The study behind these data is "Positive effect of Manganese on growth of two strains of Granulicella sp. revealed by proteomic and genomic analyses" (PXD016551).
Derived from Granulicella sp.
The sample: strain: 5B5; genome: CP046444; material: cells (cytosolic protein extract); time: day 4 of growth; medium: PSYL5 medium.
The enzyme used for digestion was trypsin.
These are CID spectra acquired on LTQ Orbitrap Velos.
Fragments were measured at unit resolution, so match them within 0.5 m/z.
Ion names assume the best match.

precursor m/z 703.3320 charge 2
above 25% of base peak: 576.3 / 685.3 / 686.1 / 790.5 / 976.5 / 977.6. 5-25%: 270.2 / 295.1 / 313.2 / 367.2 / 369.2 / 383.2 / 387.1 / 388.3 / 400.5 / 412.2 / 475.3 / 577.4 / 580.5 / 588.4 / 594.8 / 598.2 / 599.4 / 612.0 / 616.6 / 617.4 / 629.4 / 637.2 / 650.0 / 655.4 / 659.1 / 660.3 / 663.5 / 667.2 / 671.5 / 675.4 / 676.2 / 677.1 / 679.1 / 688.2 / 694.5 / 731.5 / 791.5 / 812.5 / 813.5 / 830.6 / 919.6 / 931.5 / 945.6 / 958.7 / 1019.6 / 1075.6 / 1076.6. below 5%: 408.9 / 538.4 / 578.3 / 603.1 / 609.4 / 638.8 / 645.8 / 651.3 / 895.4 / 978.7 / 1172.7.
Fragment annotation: none
Call: no peptide assigned